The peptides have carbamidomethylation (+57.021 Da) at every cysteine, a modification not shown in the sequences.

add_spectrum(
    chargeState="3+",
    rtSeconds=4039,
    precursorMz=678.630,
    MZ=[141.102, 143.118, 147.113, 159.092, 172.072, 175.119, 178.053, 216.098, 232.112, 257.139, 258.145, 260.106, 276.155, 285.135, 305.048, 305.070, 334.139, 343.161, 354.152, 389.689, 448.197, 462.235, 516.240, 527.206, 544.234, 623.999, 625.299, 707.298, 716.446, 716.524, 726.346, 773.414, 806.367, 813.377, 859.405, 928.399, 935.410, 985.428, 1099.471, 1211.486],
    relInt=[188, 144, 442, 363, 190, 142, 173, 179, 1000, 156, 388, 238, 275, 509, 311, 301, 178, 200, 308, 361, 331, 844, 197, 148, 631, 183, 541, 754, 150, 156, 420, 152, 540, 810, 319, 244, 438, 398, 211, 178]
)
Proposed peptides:
- CVFHYVENGDSTYWEK - very high, 99%
PTMs: only the fixed ones | Chemical formula: C92H124N22O29S | Backbone bonds with an ion: 13 of 15 | From protein: Complement factor H-related 2 (Cfhr2, Q4LDF6) | Location: 150-165 | Organism: Mus musculus | Observed mass: 2032.868 Da
Interpreted peaks: 147.113 -> y1; 159.092 -> Imm-W; 172.072 -> internal NG; 232.112 -> a2; 257.139 -> internal FH-CO; 258.145 -> y2-H2O; 260.106 -> b2; 276.155 -> y2; 285.135 -> internal FH; 343.161 -> internal VEN; 354.152 -> b5 2+; 448.197 -> internal FHY; 462.235 -> y3; 516.240 -> a4; 544.234 -> b4; 625.299 -> y4; 707.298 -> b5; 726.346 -> y5; 806.367 -> b6; 813.377 -> y6; 928.399 -> y7; 935.410 -> b7; 985.428 -> y8; 1099.471 -> y9; 1211.486 -> y10-NH3

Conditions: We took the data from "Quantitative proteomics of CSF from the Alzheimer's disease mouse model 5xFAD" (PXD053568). The sample was prepared from Mus musculus. Sample conditions: material: cerebrospinal fluid. The peptides result from digestion with trypsin. The mass spectrometer used was Q Exactive HF, with HCD as the fragmentation method.